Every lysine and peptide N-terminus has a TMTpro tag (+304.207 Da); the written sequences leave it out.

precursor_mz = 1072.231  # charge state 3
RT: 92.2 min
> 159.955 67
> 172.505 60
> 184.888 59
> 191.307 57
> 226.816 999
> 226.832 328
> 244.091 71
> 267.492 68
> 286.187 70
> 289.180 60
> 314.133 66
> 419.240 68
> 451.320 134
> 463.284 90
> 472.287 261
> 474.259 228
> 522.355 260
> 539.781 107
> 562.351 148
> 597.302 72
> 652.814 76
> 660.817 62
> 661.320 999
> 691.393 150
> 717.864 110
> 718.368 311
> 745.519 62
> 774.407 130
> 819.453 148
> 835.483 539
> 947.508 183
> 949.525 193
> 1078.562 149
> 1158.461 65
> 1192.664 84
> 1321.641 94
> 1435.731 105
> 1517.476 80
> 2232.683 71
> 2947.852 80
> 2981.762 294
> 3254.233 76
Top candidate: SAVEQQMNELLAEYLLENPTDAK [firm, 99%]
Modifications: only the fixed ones | Chemical formula: C128[13C]14H230N30[15N]4O47S | Calculated mass: 3213.6724 Da | Share of listed intensity explained: 27% | Cleavages seen: 10 of 22 | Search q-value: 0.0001
Fragment matches: 314.133 is int(PTD), 451.320 is y1+, 463.284 is b2+, 522.355 is y2+, 562.351 is b3+, 691.393 is b4+, 819.453 is b5+, 835.483 is y5+, 947.508 is b6+, 949.525 is y6+, 1321.641 is b9+

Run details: Proteins were subjected to digestion with trypsin. The peptides were measured on Orbitrap Fusion Lumos.